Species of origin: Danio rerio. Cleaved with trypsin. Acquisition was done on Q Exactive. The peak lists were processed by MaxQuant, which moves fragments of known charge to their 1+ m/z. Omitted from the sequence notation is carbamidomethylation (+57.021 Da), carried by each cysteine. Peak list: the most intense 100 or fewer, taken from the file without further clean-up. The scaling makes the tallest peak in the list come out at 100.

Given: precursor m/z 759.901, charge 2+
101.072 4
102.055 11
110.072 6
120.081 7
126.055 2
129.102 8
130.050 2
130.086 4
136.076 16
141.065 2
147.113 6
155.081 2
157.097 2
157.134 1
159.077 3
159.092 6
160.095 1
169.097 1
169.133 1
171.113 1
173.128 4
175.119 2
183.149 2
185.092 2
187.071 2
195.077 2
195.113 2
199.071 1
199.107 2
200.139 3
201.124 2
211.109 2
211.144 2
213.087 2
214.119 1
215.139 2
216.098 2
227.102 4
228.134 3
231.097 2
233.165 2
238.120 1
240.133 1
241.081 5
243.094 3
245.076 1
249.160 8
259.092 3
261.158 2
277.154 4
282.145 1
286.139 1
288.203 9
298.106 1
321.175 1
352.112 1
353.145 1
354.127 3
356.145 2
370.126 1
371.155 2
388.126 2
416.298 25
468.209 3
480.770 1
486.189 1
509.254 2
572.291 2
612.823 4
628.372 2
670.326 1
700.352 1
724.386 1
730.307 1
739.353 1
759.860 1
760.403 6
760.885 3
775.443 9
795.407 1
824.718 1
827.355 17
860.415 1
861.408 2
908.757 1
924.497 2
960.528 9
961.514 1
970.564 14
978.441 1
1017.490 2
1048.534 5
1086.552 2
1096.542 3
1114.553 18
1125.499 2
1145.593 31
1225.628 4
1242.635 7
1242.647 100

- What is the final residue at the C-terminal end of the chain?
  Lysine, symbol K.

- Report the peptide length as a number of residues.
  13 residues long.

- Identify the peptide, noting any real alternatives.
  - LYPPSADFPDLRK	99%

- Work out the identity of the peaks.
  [(120.081, "Imm-F"), (129.102, "y1-H2O"), (130.086, "y1-NH3"), (136.076, "Imm-Y"), (141.065, "SA-H2O internal"), (147.113, "y1"), (157.097, "PS-CO internal"), (159.077, "SA internal"), (185.092, "PS internal"), (187.071, "AD internal"), (195.113, "PP internal"), (213.087, "PD internal"), (249.160, "a2"), (277.154, "b2"), (282.145, "PPS internal"), (371.155, "PSAD internal"), (416.298, "y3"), (468.209, "PPSAD internal"), (612.823, "y11-H2O 2+"), (628.372, "y5"), (775.443, "y6"), (961.514, "y8"), (1048.534, "y9"), (1145.593, "y10"), (1225.628, "y11-NH3"), (1242.647, "y11")]

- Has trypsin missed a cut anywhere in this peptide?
  1, namely after R12.